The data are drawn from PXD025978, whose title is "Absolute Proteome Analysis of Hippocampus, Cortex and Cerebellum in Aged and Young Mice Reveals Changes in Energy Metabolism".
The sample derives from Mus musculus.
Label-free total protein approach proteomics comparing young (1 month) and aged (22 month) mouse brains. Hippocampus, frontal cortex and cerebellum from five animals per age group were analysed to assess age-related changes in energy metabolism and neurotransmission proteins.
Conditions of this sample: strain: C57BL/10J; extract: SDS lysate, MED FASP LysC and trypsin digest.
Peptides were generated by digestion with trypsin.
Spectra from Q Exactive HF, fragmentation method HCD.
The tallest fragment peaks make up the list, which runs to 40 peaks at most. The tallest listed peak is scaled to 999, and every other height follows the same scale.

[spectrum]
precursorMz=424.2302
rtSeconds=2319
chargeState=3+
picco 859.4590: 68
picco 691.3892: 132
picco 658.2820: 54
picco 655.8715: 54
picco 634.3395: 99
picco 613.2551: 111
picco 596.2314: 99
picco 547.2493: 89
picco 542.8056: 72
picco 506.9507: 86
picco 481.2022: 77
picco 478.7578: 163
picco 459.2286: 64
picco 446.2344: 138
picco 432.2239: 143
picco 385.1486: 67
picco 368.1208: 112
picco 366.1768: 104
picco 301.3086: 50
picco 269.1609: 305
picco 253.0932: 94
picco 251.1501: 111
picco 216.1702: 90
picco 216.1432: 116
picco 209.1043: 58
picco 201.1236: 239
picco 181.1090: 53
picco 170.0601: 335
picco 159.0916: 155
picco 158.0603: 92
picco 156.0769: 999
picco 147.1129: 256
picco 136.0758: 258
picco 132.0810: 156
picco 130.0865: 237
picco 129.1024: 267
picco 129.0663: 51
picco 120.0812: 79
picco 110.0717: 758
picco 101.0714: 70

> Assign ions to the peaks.
101.0714 [imm. Q], 129.1024 [y1-H2O], 130.0865 [y1-NH3], 147.1129 [y1], 159.0916 [imm. W], 478.7578 [y9(2+)], 542.8056 [y10(2+)], 634.3395 [y6], 859.4590 [y8]

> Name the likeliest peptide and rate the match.
  WKPPQGTESIK (99%)

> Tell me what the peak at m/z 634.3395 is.
The m/z 634.3395 peak is y6, meaning the last 6 residues (GTESIK), charge 1+.

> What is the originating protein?
Poly(U)-binding-splicing factor PUF60 (Puf60, Q3UEB3), residues 38 to 48.

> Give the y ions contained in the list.
y1, y6, y8, y9 and y10.